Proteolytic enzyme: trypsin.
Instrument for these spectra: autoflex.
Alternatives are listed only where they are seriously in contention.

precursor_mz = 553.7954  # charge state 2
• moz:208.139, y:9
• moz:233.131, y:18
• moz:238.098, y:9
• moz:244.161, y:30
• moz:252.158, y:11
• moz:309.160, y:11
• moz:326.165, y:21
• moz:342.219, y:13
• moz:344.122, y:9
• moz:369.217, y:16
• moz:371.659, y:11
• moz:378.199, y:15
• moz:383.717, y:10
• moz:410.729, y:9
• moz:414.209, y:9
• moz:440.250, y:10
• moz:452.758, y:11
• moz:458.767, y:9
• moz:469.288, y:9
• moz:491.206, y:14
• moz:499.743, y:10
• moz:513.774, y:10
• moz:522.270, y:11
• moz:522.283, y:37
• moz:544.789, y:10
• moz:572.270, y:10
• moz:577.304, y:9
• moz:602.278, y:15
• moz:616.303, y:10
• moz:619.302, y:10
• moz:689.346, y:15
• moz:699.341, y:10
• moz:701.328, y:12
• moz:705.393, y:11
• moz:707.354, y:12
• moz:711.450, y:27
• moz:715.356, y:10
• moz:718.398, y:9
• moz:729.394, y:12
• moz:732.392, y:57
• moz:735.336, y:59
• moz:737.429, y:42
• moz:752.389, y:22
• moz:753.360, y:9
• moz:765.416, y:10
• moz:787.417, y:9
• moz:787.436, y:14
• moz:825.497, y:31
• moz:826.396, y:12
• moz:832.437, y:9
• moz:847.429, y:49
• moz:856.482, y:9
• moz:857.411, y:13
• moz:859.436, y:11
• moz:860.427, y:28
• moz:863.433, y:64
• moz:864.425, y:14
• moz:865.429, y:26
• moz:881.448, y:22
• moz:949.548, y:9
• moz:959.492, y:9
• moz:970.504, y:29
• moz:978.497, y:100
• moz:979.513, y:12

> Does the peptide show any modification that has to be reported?
No, none to report.

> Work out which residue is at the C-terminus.
K, that is, lysine.

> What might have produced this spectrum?
#1 KPETYLMPK: 0.99

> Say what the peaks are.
{"244.161": "y2", "378.199": "internal TYL", "544.789": "precursor-H2O++", "602.278": "b5-NH3", "619.302": "b5", "715.356": "b6-NH3", "732.392": "b6", "735.336": "internal PETYLM", "752.389": "y6", "863.433": "b7", "864.425": "y7-NH3", "881.448": "y7", "978.497": "y8"}

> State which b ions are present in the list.
b5, b6 and b7.

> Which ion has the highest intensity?
The m/z 978.497 peak is y8, meaning the last 8 residues (PETYLMPK), charge 1+.